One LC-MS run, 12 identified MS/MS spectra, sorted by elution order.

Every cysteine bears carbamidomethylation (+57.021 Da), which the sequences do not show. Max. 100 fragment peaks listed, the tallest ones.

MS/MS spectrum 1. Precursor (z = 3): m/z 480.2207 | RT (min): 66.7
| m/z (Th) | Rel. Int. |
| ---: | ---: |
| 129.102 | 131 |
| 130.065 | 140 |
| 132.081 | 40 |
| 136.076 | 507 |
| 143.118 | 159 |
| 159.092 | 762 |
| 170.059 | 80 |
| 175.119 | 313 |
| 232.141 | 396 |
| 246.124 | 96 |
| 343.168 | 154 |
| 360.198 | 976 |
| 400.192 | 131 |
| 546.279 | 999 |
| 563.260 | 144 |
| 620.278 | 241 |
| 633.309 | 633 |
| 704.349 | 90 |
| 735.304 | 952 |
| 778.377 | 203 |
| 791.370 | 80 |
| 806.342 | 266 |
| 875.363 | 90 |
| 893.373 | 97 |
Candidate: DRQYGDASWQGR
Confidence in the match: 99%
Alternative assignments: none close
Elemental formula: C60H87N21O21; Source protein: GTPase Der (der, Q88PJ3); Protein's organism: Pseudomonas putida
Peaks accounted for: 546.279 -> y(4), 360.198 -> y(3), 735.304 -> b(6), 159.092 -> imm W, 633.309 -> y(5), 136.076 -> imm Y, 232.141 -> y(2), 175.119 -> y(1), 806.342 -> b(7), 620.278 -> b(5), 343.168 -> y(3)-NH3, 563.260 -> b(4), 400.192 -> b(3), 893.373 -> b(8), 875.363 -> b(8)-H2O, 704.349 -> y(6)

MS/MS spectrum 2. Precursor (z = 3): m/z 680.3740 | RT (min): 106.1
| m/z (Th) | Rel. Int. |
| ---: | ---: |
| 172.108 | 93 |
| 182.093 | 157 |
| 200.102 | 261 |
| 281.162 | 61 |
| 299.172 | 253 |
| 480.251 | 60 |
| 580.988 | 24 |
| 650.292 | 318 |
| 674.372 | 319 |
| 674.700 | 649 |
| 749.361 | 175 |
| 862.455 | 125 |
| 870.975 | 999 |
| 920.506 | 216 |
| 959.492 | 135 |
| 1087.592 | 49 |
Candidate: QAVPTLRADKPLVGTGMER
Confidence in the match: 90%
Alternative assignments: none close
Elemental formula: C87H151N27O27S; Source protein: DNA-directed RNA polymerase subunit beta (rpoB, Q88QP2); Protein's organism: Pseudomonas putida
Peaks accounted for: 870.975 -> y(16)++, 674.700 -> prec-NH3+++, 674.372 -> prec-H2O+++, 650.292 -> y(6), 200.102 -> b(2), 299.172 -> b(3), 920.506 -> y(17)++, 749.361 -> y(7), 182.093 -> b(2)-H2O, 959.492 -> y(9), 172.108 -> a(2), 281.162 -> b(3)-H2O, 480.251 -> y(9)++, 1087.592 -> y(10), 580.988 -> y(16)+++

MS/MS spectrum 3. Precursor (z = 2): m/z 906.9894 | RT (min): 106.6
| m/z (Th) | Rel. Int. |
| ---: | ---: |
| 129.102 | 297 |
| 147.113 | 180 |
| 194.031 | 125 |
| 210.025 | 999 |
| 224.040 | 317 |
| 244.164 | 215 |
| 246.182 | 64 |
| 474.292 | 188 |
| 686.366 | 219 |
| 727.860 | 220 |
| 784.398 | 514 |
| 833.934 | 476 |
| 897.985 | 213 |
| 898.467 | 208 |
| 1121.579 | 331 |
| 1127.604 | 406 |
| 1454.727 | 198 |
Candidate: KVGESLREVEPDDLVK
Confidence in the match: 90%
Alternative assignments: none close
Elemental formula: C78H133N21O28; Source protein: ATP-dependent Clp protease ATP-binding subunit ClpX (clpX, Q88KI9); Protein's organism: Pseudomonas putida
Peaks accounted for: 784.398 -> b(14)++, 833.934 -> b(15)++, 1127.604 -> b(10), 129.102 -> y(1)-H2O, 727.860 -> b(13)++, 686.366 -> y(6), 897.985 -> prec-H2O++, 898.467 -> prec-NH3++, 1454.727 -> b(13), 474.292 -> y(4), 147.113 -> y(1), 246.182 -> y(2)

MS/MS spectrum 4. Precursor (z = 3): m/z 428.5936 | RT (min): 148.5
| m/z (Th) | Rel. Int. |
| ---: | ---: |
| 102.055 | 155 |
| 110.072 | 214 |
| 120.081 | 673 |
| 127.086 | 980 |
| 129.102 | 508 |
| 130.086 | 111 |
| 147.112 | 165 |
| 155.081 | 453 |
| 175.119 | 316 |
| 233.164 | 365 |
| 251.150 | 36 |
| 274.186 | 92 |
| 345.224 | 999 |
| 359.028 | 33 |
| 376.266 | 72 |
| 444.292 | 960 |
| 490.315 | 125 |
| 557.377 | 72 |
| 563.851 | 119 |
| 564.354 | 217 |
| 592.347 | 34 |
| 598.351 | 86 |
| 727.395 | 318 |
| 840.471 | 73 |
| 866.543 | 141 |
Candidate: KQLIDELVAVR
Confidence in the match: 99%
Alternative assignments: none close
Elemental formula: C57H102N16O17; Source protein: DNA-directed RNA polymerase subunit beta (rpoB, Q88QP2); Protein's organism: Pseudomonas putida
Peaks accounted for: 345.224 -> y(3), 444.292 -> y(4), 120.081 -> b(2)-H2O++, 233.164 -> b(4)-H2O++, 727.395 -> b(6), 175.119 -> y(1), 102.055 -> imm E, 274.186 -> y(2), 598.351 -> b(5), 557.377 -> y(5)

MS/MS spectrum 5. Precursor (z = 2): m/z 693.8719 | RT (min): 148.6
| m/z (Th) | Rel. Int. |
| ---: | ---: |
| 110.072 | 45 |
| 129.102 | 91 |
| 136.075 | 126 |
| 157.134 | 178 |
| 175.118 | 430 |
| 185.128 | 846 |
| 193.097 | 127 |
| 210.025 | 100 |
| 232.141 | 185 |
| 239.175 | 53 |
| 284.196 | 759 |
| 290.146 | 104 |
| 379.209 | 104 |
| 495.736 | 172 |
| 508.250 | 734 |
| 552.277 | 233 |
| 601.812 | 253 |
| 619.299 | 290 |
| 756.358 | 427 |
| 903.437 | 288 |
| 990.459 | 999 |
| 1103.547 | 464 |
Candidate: LAVISFHSLEDR
Confidence in the match: 99%
Alternative assignments: none close
Elemental formula: C62H99N17O19; Source protein: Ribosomal RNA small subunit methyltransferase H (rsmH, Q88N84); Protein's organism: Pseudomonas putida
Peaks accounted for: 990.459 -> y(8), 185.128 -> b(2), 284.196 -> b(3), 1103.547 -> y(9), 175.118 -> y(1), 756.358 -> y(6), 619.299 -> y(5), 903.437 -> y(7), 601.812 -> y(10)++, 552.277 -> y(9)++, 157.134 -> a(2), 495.736 -> y(8)++, 290.146 -> y(2), 110.072 -> imm H

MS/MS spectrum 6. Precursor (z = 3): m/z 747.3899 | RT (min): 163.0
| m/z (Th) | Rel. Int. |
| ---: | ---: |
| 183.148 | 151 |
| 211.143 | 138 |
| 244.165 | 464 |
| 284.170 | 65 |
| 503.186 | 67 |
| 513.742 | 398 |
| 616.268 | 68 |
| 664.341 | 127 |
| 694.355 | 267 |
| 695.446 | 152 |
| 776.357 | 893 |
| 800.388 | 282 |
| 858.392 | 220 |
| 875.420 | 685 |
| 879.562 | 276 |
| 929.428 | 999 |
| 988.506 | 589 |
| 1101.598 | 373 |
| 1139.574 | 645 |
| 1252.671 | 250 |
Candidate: KGETVNNDAPILLVYEEAHK
Confidence in the match: 90%
Alternative assignments: none close
Elemental formula: C99H158N26O33; Source protein: Helicase HerA central domain-containing protein (PP_4448, Q88EL4); Protein's organism: Pseudomonas putida
Peaks accounted for: 929.428 -> b(9), 776.357 -> y(6), 875.420 -> y(7), 1139.574 -> b(11), 988.506 -> y(8), 513.742 -> b(10)++, 1101.598 -> y(9), 1252.671 -> b(12), 858.392 -> b(8), 183.148 -> PI-CO internal, 211.143 -> PI internal, 284.170 -> y(2)
Looks chimeric with: YSDHIALPIQLPK/2 at m/z 747.92, with 244.165 -> y(2), 503.186 -> b(4), 616.268 -> b(5), 695.446 -> y(6), 800.388 -> b(7), 879.562 -> y(8)

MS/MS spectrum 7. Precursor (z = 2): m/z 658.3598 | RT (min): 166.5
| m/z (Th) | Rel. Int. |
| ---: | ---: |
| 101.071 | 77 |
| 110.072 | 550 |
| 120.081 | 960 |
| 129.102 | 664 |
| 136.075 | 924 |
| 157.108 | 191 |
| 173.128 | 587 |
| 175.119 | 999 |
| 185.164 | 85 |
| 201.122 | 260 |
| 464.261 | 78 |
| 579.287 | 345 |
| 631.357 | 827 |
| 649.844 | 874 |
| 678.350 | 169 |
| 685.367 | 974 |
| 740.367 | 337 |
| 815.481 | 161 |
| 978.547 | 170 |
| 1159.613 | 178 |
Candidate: RFVLDLAYYR
Confidence in the match: 99%
Alternative assignments: none close
Elemental formula: C63H94N16O15; Source protein: Glycosyl transferase (PP_1786, Q88LZ0); Protein's organism: Pseudomonas putida
Peaks accounted for: 175.119 -> y(1), 685.367 -> y(5), 120.081 -> imm F, 136.075 -> imm Y, 649.844 -> prec-NH3++, 631.357 -> b(5), 157.108 -> y(1)-H2O, 1159.613 -> y(9), 978.547 -> b(8), 815.481 -> b(7)

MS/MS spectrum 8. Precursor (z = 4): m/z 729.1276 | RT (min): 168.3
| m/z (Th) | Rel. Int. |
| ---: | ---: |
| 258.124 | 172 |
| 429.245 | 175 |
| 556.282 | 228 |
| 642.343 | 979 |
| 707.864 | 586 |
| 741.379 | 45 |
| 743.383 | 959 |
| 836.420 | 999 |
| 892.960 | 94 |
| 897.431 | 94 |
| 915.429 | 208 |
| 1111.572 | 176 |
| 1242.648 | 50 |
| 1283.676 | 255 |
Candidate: EAGIKEGTEITLWAMPVQRPYNPNAK
Confidence in the match: 90%
Alternative assignments: none close
Elemental formula: C130H205N35O39S; Source protein: Dipeptide ABC transporter-periplasmic binding protein (dppA-III, Q88PG5); Protein's organism: Pseudomonas putida
Peaks accounted for: 836.420 -> y(14)++, 642.343 -> y(11)++, 743.383 -> y(13)++, 707.864 -> y(12)++, 1283.676 -> y(11), 556.282 -> b(11)-H2O++, 915.429 -> b(9), 429.245 -> y(4), 258.124 -> WA internal, 892.960 -> y(15)++, 897.431 -> b(9)-H2O, 1242.648 -> b(12), 741.379 -> b(14)-H2O++

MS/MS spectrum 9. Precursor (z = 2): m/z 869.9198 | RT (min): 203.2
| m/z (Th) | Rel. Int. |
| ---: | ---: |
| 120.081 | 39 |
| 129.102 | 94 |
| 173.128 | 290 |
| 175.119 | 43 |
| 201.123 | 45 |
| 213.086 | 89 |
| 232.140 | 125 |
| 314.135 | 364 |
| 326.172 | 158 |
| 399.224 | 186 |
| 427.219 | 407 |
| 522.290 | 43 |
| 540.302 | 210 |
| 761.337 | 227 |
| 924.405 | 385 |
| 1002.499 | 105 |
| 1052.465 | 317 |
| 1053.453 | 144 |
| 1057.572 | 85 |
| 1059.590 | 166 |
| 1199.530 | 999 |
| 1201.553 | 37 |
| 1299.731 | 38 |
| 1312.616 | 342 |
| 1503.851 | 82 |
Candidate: TPDLLFQYAEEAEGR
Confidence in the match: 99%
Alternative assignments: none close
Elemental formula: C77H115N19O27; Source protein: N5-carboxyaminoimidazole ribonucleotide mutase (purE, Q88C47); Protein's organism: Pseudomonas putida
Peaks accounted for: 1199.530 -> y(10), 427.219 -> b(4), 924.405 -> y(8), 314.135 -> b(3), 1312.616 -> y(11), 1052.465 -> y(9), 761.337 -> y(7), 540.302 -> b(5), 399.224 -> a(4), 326.172 -> PDL internal, 232.140 -> y(2), 213.086 -> PD internal, 175.119 -> y(1), 522.290 -> b(5)-H2O, 120.081 -> imm F

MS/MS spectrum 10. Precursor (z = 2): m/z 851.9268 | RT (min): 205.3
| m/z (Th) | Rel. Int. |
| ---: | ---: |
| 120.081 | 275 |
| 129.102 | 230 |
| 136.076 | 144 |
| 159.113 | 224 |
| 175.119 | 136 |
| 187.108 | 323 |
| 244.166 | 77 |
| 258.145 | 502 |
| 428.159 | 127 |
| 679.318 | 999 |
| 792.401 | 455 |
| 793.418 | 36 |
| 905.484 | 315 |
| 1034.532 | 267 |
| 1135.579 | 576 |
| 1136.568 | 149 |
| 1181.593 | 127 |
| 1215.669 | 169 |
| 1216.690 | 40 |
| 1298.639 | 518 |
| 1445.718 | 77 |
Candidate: SVAFYTELLGCTVSR
Confidence in the match: 99%
Alternative assignments: none close
Elemental formula: C75H119N19O24S; Source protein: Ring-cleaving dioxygenase (PP_2568, Q88JS9); Protein's organism: Pseudomonas putida
Peaks accounted for: 679.318 -> y(6), 1135.579 -> y(10), 1298.639 -> y(11), 258.145 -> b(3), 792.401 -> y(7), 187.108 -> b(2), 905.484 -> y(8), 120.081 -> imm F, 1034.532 -> y(9), 159.113 -> a(2), 136.076 -> imm Y, 175.119 -> y(1), 1445.718 -> y(12)

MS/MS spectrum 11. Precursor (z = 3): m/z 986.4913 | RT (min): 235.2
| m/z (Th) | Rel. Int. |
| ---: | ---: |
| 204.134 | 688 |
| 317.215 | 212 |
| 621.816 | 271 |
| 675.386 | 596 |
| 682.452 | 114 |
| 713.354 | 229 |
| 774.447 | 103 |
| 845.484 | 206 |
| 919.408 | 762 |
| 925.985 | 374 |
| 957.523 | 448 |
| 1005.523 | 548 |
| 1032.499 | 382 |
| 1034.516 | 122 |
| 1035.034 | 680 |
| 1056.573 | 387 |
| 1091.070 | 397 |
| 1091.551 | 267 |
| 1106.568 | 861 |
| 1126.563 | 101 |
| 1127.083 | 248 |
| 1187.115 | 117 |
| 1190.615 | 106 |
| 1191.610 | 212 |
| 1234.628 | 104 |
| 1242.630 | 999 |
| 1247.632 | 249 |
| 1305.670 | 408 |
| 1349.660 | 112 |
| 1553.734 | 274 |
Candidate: KVIIDIGYNSSDVGFDGATCAVMNIIGK
Confidence in the match: 90%
Alternative assignments: none close
Elemental formula: C129H209N33O42S2; Source protein: S-adenosylmethionine synthase (metK, Q88D60); Protein's organism: Pseudomonas putida
Peaks accounted for: 1106.568 -> y(10), 204.134 -> y(2), 675.386 -> y(6), 1005.523 -> y(9), 1305.670 -> b(12), 1553.734 -> y(15), 317.215 -> y(3), 845.484 -> y(8), 682.452 -> b(6), 1349.660 -> y(13), 1234.628 -> y(12), 774.447 -> y(7)

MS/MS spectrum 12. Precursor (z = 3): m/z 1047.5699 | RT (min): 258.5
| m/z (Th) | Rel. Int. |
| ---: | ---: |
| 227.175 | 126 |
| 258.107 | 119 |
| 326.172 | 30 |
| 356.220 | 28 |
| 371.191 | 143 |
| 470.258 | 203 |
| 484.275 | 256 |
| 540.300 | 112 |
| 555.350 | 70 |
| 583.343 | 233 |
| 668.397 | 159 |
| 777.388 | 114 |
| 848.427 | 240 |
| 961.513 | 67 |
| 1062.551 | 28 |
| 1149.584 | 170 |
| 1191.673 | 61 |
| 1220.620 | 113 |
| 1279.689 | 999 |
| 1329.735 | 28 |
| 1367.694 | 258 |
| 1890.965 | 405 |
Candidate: ILEQVPLDTLKPAQQVFASTLAAELAMSR
Confidence in the match: 90%
Alternative assignments: none close
Elemental formula: C140H234N36O43S; Source protein: Lipoprotein (PP_1325, Q88N87); Protein's organism: Pseudomonas putida
Peaks accounted for: 1279.689 -> y(24)++, 1890.965 -> y(18), 1367.694 -> y(13), 484.275 -> b(4), 848.427 -> y(8), 583.343 -> b(5), 470.258 -> LEQV internal, 1149.584 -> y(11), 668.397 -> PLDTLK internal, 371.191 -> LEQ internal, 227.175 -> b(2), 258.107 -> EQ internal, 777.388 -> y(7), 1220.620 -> y(12), 540.300 -> PLDTL internal, 555.350 -> a(5), 961.513 -> y(9), 326.172 -> PLD internal, 356.220 -> b(3), 1062.551 -> y(10)

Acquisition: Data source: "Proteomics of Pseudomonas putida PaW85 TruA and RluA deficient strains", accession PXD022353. Organism(s): Pseudomonas putida KT2440. Recorded for this sample: strain: PaW85 (KT2440 isogenic); material: whole cells; genotype: wild type; medium: M9 glucose + casamino acids; time: mid-log phase. Peptides were produced with trypsin as the protease. Source instrument: LTQ Orbitrap XL.